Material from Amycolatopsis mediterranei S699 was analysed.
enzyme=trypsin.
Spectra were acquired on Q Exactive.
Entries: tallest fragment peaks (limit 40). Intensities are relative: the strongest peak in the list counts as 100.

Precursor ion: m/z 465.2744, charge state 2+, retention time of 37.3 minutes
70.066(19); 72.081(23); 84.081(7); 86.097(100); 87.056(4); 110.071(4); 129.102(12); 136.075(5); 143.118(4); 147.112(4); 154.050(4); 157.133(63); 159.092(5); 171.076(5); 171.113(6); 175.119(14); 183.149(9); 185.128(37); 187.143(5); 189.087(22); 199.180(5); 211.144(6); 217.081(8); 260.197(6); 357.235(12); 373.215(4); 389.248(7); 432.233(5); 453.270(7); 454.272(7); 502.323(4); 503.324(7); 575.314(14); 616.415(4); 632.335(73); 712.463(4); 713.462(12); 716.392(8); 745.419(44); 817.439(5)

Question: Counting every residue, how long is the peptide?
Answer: A total of 9 residues.

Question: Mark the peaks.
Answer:
175.119,y1
389.248,y3
575.314,y5
632.335,y6
745.419,y7
373.215,y7(2+)
185.128,b2
157.133,a2
143.118,internal LG-28
171.113,internal LG
86.097,L/I immonium

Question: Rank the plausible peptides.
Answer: ALLGGELTR - 99%

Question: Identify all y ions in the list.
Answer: y1, y3, y5, y6 and y7.